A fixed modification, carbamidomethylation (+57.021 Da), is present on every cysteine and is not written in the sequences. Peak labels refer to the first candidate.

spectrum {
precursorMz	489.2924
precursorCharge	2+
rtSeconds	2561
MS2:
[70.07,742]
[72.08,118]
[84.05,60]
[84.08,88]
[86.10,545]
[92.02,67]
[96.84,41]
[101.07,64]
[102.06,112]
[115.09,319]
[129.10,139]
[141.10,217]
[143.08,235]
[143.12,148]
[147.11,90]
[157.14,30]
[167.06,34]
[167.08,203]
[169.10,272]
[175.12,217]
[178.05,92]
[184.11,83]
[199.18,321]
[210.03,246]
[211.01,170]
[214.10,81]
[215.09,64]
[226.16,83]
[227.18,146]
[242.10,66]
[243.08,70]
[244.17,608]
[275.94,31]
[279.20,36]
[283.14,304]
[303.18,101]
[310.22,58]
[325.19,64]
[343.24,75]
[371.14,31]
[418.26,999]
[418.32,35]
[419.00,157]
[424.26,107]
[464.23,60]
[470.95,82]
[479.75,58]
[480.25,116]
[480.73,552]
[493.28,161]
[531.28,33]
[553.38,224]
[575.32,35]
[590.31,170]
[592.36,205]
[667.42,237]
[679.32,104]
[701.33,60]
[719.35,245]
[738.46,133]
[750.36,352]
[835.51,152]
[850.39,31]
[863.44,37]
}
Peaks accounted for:
| m/z | ion |
|---|---|
| 147.11 | y1 +K |
| 244.17 | y2 +P |
| 343.24 | y3 +V |
| 553.38 | y5 +PI |
| 667.42 | y6 +N |
| 738.46 | y7 +A |
| 835.51 | y8 +P |
| 418.26 | y8 2+ |
| 143.08 | b2 +AA |
| 129.10 | y1-H2O |
| 226.16 | y2-H2O |
| 115.09 | a2 |
| 141.10 | internal AP-CO |
| 169.10 | internal AP |
| 283.14 | internal PAN |
| 310.22 | internal PIV |
| 325.19 | internal NPI |
| 424.26 | internal NPIV |
| 493.28 | internal PANPI |
| 70.07 | immonium P |
| 72.08 | immonium V |
| 84.08 | immonium K-NH3 |
| 86.10 | immonium L/I |
Ranking:
- AAPANPIVPK, 99%
Mods: none; Chemical formula: C45H76N12O12; Intensity explained: 55%; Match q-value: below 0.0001

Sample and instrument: The proteins were cleaved with trypsin. Source instrument: Q Exactive.